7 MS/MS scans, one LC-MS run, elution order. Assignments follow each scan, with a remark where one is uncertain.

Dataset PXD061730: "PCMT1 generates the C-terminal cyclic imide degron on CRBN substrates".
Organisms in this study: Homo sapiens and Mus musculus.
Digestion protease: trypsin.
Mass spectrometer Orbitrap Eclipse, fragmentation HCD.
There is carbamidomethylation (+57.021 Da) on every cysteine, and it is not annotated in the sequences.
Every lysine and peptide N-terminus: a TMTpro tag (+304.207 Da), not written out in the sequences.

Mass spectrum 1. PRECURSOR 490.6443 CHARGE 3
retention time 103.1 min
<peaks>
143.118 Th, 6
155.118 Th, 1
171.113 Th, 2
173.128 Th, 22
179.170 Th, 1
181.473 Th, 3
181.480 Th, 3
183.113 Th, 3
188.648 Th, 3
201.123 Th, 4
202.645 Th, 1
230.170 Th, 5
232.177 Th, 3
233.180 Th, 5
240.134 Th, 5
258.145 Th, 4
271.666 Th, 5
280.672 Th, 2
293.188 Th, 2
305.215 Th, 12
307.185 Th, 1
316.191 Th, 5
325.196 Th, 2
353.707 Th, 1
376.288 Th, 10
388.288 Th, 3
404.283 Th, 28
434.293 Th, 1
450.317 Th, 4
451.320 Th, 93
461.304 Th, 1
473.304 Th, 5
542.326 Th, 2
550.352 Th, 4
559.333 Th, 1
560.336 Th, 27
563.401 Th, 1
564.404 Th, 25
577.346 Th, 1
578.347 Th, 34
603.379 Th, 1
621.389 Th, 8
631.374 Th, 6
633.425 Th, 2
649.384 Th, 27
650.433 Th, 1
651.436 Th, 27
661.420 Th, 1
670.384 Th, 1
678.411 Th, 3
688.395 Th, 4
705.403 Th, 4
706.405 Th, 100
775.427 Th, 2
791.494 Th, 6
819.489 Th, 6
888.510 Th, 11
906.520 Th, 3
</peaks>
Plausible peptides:
1. VSSAGLSLK, probability 99%
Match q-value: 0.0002 | From protein: Alpha-internexin (Ina, P46660) | Organism: Mus musculus | Measured neutral mass: 1468.911 Da
Peak annotations:
| m/z | ion |
|---|---|
| 451.320 | y(1) +K |
| 564.404 | y(2) +L |
| 651.436 | y(3) +S |
| 404.283 | b(1) +V |
| 578.347 | b(3) +SS |
| 649.384 | b(4) +A |
| 706.405 | b(5) +G |
| 819.489 | b(6) +L |
| 906.520 | b(7) +S |
| 434.293 | y(1)-NH3 |
| 633.425 | y(3)-H2O |
| 473.304 | b(2)-H2O |
| 560.336 | b(3)-H2O |
| 631.374 | b(4)-H2O |
| 688.395 | b(5)-H2O |
| 888.510 | b(7)-H2O |
| 376.288 | a(1) |
| 550.352 | a(3) |
| 621.389 | a(4) |
| 678.411 | a(5) |
| 791.494 | a(6) |
| 143.118 | int. GL-CO |
| 171.113 | int. GL |
| 173.128 | int. LS-CO |
| 183.113 | int. LS-H2O |
| 201.123 | int. LS |
| 240.134 | int. GLS-H2O |
| 258.145 | int. GLS |
| 305.215 | intact tag |

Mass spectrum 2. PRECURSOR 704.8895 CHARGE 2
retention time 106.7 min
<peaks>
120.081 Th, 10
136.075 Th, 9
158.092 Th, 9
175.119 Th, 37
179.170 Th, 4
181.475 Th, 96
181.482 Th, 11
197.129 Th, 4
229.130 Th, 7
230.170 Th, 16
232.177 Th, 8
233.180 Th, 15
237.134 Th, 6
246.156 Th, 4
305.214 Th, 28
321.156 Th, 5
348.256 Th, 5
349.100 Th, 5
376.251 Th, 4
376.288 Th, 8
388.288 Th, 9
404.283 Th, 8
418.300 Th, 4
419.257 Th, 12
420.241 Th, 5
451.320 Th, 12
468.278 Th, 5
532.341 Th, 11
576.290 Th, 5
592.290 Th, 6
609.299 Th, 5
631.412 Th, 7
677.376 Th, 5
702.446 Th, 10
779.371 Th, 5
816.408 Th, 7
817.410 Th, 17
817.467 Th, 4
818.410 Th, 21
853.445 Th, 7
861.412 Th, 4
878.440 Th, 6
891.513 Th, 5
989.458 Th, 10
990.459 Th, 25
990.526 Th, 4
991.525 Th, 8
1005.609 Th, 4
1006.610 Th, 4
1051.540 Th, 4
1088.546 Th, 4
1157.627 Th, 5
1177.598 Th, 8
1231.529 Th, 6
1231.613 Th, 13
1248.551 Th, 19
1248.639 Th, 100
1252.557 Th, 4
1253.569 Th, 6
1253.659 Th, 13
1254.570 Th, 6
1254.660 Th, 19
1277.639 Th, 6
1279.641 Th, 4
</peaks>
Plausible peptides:
1. NLVAMGCLAR, probability 90%
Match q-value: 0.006 | From protein: Immunoglobulin heavy constant mu (Ighm, P01872) | Organism: Mus musculus | Measured neutral mass: 1407.764 Da
Peak annotations:
| m/z | ion |
|---|---|
| 175.119 | y(1) +R |
| 246.156 | y(2) +A |
| 576.290 | y(5) +GCL |
| 990.526 | y(9) |
| 419.257 | b(1) +N |
| 532.341 | b(2) +L |
| 631.412 | b(3) +V |
| 702.446 | b(4) +A |
| 158.092 | y(1)-NH3 |
| 229.130 | y(2)-NH3 |
| 305.214 | intact tag |

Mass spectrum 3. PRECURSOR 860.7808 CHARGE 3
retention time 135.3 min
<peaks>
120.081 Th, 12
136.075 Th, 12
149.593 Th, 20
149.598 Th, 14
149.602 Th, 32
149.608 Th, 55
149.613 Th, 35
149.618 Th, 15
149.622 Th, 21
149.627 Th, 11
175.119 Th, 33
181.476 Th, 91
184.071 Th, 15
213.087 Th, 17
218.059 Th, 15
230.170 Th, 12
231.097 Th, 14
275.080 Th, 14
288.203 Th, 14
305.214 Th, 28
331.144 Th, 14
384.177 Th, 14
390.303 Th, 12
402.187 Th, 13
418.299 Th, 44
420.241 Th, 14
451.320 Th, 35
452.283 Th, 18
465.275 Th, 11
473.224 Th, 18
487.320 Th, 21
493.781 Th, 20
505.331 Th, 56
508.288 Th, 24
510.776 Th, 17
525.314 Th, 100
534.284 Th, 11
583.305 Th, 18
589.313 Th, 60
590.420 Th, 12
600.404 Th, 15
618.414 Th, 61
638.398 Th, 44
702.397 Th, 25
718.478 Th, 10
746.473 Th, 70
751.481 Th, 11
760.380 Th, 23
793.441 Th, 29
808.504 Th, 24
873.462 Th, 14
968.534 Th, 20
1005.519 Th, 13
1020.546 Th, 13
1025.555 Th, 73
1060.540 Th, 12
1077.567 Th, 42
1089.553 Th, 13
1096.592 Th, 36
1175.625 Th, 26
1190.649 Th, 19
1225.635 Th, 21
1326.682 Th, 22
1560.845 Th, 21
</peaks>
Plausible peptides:
1. LSLQNCGLTEAGCGILPGM(ox)LR, probability 98%
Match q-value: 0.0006 | From protein: Ribonuclease inhibitor (Rnh1, Q91VI7) | Organism: Mus musculus | Measured neutral mass: 2579.321 Da
Peak annotations:
| m/z | ion |
|---|---|
| 175.119 | y(1) +R |
| 288.203 | y(2) +L |
| 589.313 | y(5) +PGM(ox) |
| 702.397 | y(6) +L |
| 1089.553 | y(10) |
| 418.299 | b(1) +L |
| 505.331 | b(2) +S |
| 618.414 | b(3) +L |
| 746.473 | b(4) +Q |
| 1020.546 | b(6) +NC |
| 1077.567 | b(7) +G |
| 1190.649 | b(8) +L |
| 525.314 | y(5)-CH4SO |
| 638.398 | y(6)-CH4SO |
| 751.481 | y(7)-CH4SO |
| 808.504 | y(8)-CH4SO |
| 968.534 | y(9)-CH4SO |
| 1025.555 | y(10)-CH4SO |
| 1096.592 | y(11)-CH4SO |
| 1225.635 | y(12)-CH4SO |
| 1326.682 | y(13)-CH4SO |
| 487.320 | b(2)-H2O |
| 600.404 | b(3)-H2O |
| 1060.540 | b(7)-NH3 |
| 390.303 | a(1) |
| 590.420 | a(3) |
| 718.478 | a(4) |
| 275.080 | int. GCG |
| 331.144 | int. CGL |
| 305.214 | intact tag |

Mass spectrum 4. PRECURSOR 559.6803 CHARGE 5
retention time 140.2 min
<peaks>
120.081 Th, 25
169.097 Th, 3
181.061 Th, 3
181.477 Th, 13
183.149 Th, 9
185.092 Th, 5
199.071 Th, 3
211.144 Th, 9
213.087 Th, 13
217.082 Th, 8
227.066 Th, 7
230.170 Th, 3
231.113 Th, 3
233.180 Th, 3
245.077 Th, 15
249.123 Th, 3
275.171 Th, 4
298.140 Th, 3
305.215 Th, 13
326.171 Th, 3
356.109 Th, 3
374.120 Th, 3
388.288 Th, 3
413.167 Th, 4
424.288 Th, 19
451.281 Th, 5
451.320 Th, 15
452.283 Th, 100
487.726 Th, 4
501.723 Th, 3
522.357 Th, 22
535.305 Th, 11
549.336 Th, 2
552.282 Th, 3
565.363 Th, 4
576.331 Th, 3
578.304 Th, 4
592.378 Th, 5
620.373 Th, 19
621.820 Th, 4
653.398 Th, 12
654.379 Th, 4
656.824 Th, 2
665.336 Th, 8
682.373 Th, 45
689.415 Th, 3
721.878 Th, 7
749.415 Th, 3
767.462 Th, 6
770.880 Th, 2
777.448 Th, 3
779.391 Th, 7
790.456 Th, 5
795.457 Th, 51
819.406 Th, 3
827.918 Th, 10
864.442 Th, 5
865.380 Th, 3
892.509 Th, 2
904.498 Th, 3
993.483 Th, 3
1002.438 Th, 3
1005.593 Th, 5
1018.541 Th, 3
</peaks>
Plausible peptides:
1. FPAEDEFPDLSSHNNHMAK, probability 99%
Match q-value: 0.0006 | From protein: Creatine kinase B-type (Ckb, Q04447) | Organism: Mus musculus | Measured neutral mass: 2793.365 Da
Peak annotations:
| m/z | ion |
|---|---|
| 451.320 | y(1) +K |
| 522.357 | y(2) +A |
| 653.398 | y(3) +M |
| 790.456 | y(4) +H |
| 904.498 | y(5) +N |
| 1018.541 | y(6) +N |
| 578.304 | y(7)²⁺ +H |
| 621.820 | y(8)²⁺ +S |
| 665.336 | y(9)²⁺ +S |
| 721.878 | y(10)²⁺ +L |
| 779.391 | y(11)²⁺ +D |
| 827.918 | y(12)²⁺ +P |
| 552.282 | y(12)³⁺ |
| 452.283 | b(1) +F |
| 549.336 | b(2) +P |
| 620.373 | b(3) +A |
| 749.415 | b(4) +E |
| 864.442 | b(5) +D |
| 993.483 | b(6) +E |
| 656.824 | y(9)-NH3²⁺ |
| 770.880 | y(11)-NH3²⁺ |
| 819.406 | y(12)-NH3²⁺ |
| 424.288 | a(1) |
| 592.378 | a(3) |
| 169.097 | int. PA |
| 185.092 | int. PD-CO |
| 213.087 | int. PD |
| 217.082 | int. ED-CO |
| 227.066 | int. ED-H2O |
| 245.077 | int. ED |
| 298.140 | int. PAE |
| 326.171 | int. PDL |
| 356.109 | int. EDE-H2O |
| 374.120 | int. EDE |
| 413.167 | int. PAED |
| 120.081 | F immonium |
| 305.215 | intact tag |

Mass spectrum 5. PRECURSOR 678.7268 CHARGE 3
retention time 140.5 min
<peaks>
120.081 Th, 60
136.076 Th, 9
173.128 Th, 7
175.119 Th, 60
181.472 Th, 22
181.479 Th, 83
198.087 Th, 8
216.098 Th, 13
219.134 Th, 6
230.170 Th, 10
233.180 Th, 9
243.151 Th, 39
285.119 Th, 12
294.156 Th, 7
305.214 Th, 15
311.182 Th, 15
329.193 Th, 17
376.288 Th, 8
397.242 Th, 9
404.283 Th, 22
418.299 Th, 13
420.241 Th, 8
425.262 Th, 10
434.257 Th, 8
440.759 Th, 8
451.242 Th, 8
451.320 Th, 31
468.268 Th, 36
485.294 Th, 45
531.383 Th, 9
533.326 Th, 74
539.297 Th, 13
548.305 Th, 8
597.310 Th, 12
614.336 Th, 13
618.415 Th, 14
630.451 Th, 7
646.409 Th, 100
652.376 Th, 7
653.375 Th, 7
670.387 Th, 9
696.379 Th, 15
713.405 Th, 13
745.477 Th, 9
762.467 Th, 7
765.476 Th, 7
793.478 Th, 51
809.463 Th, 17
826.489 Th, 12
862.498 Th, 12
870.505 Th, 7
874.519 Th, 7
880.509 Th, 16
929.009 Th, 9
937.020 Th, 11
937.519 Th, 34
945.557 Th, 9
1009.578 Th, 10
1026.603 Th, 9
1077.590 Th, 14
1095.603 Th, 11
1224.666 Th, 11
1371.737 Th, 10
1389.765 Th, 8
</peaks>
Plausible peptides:
1. VEIFSQSLLVEPGRR, probability 99%
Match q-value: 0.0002 | From protein: Microtubule-associated protein (Mapt, A2A5Y6) | Organism: Mus musculus | Measured neutral mass: 2033.159 Da
Peak annotations:
| m/z | ion |
|---|---|
| 175.119 | y(1) +R |
| 485.294 | y(4) +PGR |
| 243.151 | y(4)²⁺ |
| 614.336 | y(5) +E |
| 713.405 | y(6) +V |
| 826.489 | y(7) +L |
| 1026.603 | y(9) +SL |
| 404.283 | b(1) +V |
| 533.326 | b(2) +E |
| 646.409 | b(3) +I |
| 793.478 | b(4) +F |
| 880.509 | b(5) +S |
| 1095.603 | b(7) +QS |
| 468.268 | y(4)-NH3 |
| 597.310 | y(5)-NH3 |
| 696.379 | y(6)-NH3 |
| 809.463 | y(7)-NH3 |
| 1009.578 | y(9)-NH3 |
| 1224.666 | y(11)-NH3 |
| 1371.737 | y(12)-NH3 |
| 862.498 | b(5)-H2O |
| 1077.590 | b(7)-H2O |
| 376.288 | a(1) |
| 618.415 | a(3) |
| 198.087 | int. SQ-H2O |
| 216.098 | int. SQ |
| 311.182 | int. PGR |
| 120.081 | F immonium |
| 305.214 | intact tag |

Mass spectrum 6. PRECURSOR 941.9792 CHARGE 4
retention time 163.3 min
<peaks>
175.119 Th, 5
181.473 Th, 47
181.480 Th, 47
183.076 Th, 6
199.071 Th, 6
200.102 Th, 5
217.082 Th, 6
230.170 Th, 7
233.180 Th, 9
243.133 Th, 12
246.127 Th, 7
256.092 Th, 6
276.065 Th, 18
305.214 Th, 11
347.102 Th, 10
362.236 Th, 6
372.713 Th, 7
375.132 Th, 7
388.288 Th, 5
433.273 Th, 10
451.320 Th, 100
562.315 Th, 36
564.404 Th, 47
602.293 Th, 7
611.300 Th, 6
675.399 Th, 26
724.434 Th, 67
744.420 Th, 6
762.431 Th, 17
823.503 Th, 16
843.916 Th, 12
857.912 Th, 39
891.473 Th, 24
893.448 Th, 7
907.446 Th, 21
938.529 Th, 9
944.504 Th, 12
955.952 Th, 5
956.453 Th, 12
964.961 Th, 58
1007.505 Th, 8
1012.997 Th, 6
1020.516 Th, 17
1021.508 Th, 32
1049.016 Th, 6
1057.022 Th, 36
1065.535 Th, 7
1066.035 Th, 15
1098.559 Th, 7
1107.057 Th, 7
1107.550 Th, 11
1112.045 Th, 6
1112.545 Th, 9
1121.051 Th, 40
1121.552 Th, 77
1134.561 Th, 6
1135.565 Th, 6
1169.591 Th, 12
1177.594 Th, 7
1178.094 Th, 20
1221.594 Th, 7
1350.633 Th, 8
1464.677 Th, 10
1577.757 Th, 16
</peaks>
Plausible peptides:
1. GAEISEENSEGGLHVDLAQIIEACDVCLK, probability 50%
2. GAELSEENSEGGLHVDLAQIIEACDVCLK, probability 50%
I/L variants: identical fragment masses.
Measured neutral mass: 3763.888 Da
Peak annotations, taking the likeliest candidate:
| m/z | ion |
|---|---|
| 451.320 | y(1) +K |
| 564.404 | y(2) +L |
| 724.434 | y(3) +C |
| 823.503 | y(4) +V |
| 938.529 | y(5) +D |
| 1098.559 | y(6) +C |
| 1169.591 | y(7) +A |
| 362.236 | b(1) +G |
| 433.273 | b(2) +A |
| 562.315 | b(3) +E |
| 675.399 | b(4) +I |
| 762.431 | b(5) +S |
| 891.473 | b(6) +E |
| 1020.516 | b(7) +E |
| 1134.561 | b(8) +N |
| 1221.594 | b(9) +S |
| 1350.633 | b(10) +E |
| 1464.677 | b(12) +GG |
| 1577.757 | b(13) +L |
| 857.912 | b(14)²⁺ +H |
| 907.446 | b(15)²⁺ +V |
| 964.961 | b(16)²⁺ +D |
| 1021.508 | b(17)²⁺ +L |
| 1057.022 | b(18)²⁺ +A |
| 1121.051 | b(19)²⁺ +Q |
| 1177.594 | b(20)²⁺ +I |
| 744.420 | b(5)-H2O |
| 955.952 | b(16)-H2O²⁺ |
| 956.453 | b(16)-NH3²⁺ |
| 1012.997 | b(17)-NH3²⁺ |
| 1112.045 | b(19)-H2O²⁺ |
| 1112.545 | b(19)-NH3²⁺ |
| 199.071 | int. SE-H2O |
| 200.102 | int. AQ |
| 217.082 | int. SE |
| 243.133 | int. EI |
| 276.065 | int. CD |
| 347.102 | int. ACD |
| 375.132 | int. CDV |
| 305.214 | intact tag |
| 1121.552 | b(19)²⁺ M+1 |
| 1135.565 | b(8) M+1 |

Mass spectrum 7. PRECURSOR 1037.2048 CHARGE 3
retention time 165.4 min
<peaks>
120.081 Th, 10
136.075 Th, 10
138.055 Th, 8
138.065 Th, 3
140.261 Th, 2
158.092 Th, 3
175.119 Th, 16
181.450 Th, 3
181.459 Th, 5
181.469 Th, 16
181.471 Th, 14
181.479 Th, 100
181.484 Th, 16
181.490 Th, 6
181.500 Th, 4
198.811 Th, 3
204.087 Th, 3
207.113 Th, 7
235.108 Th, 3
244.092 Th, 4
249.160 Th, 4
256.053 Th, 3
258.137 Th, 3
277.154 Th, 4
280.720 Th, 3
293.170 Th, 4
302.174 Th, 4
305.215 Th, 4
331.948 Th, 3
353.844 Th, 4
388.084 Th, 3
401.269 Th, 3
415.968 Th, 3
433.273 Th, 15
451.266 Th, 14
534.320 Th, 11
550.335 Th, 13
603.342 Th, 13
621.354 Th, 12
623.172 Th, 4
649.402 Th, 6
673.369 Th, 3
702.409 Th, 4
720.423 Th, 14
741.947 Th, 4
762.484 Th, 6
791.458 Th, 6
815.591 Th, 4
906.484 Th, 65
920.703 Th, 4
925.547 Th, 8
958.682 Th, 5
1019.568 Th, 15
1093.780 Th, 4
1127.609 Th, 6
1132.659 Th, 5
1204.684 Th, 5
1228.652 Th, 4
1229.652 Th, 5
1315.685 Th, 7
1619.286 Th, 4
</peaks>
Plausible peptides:
1. QTSVADLLASFNDQSTSDYLVVYLR, probability 99%
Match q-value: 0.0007 | Measured neutral mass: 3108.593 Da
Peak annotations:
| m/z | ion |
|---|---|
| 175.119 | y(1) +R |
| 451.266 | y(3) +YL |
| 550.335 | y(4) +V |
| 649.402 | y(5) +V |
| 762.484 | y(6) +L |
| 925.547 | y(7) +Y |
| 1127.609 | y(9) +SD |
| 1228.652 | y(10) +T |
| 1315.685 | y(11) +S |
| 433.273 | b(1) +Q |
| 534.320 | b(2) +T |
| 621.354 | b(3) +S |
| 720.423 | b(4) +V |
| 791.458 | b(5) +A |
| 906.484 | b(6) +D |
| 1019.568 | b(7) +L |
| 1132.659 | b(8) +L |
| 158.092 | y(1)-NH3 |
| 603.342 | b(3)-H2O |
| 702.409 | b(4)-H2O |
| 207.113 | int. SF-CO |
| 235.108 | int. SF |
| 244.092 | int. DQ |
| 249.160 | int. YL-CO |
| 277.154 | int. YL |
| 120.081 | F immonium |
| 136.075 | Y immonium |
| 305.215 | intact tag |
| 1229.652 | y(10) M+1 |